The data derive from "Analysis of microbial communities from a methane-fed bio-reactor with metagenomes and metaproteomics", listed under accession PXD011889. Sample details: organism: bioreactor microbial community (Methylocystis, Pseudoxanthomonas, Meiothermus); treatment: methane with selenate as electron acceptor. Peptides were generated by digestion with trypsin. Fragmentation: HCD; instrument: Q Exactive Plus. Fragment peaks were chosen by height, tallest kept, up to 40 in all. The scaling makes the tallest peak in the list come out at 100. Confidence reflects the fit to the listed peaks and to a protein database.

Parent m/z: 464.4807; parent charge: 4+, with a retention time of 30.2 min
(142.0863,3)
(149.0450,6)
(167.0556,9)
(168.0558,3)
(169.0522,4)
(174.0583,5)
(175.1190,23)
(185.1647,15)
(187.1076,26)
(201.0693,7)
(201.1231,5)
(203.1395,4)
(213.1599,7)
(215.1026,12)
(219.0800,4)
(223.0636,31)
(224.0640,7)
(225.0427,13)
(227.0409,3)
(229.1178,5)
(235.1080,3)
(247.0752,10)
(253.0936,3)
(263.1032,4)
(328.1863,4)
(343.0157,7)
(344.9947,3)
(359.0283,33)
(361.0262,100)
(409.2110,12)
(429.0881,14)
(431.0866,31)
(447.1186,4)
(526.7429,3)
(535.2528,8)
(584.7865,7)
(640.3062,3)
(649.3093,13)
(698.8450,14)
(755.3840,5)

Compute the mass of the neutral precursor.
1853.894 Da, which is the difference m/z − 1.00728 multiplied by 4.

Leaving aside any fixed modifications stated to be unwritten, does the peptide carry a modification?
Yes, namely deamidation on N9.

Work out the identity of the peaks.
- y1, 175.1190
- a2, 219.0800
- b2, 247.0752
- int DVL, 328.1863
- y6 2+, 409.2110
- y8-NH3 2+, 526.7429
- y8 2+, 535.2528
- y9 2+, 584.7865
- y10-H2O 2+, 640.3062
- y10 2+, 649.3093
- y11 2+, 698.8450
- y12 2+, 755.3840

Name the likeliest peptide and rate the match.
MDVLVEVHN[Deamidated]ERELDR (very strong)

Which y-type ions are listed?
y1, y6, y8, y9, y10, y11 and y12.

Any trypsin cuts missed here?
1 missed: after R11.

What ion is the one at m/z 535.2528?
The peak at m/z 535.2528 is assigned to y8 2+, which represents the last 8 residues (HNERELDR), charge 2+.